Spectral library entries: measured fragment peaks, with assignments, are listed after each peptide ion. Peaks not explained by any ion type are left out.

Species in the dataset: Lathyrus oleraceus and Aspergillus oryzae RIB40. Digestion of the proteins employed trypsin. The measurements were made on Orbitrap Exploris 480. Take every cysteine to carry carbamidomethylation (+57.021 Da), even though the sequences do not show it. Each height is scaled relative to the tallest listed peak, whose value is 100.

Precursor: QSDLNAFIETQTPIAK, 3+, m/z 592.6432
120.081 / 100.0 imm. F
147.113 / 9.3 y1
218.150 / 10.6 y2
228.136 / 11.6 internal-LN
243.135 / 13.9 internal-IE
428.287 / 30.9 y4
529.336 / 14.1 y5
612.264 / 25.9 b6-NH3
629.292 / 24.0 b6
657.400 / 11.0 y6
758.448 / 16.6 y7
869.470 / 15.4 y8-H2O
887.492 / 35.9 y8
1000.573 / 13.9 y9
P(correct): 0.99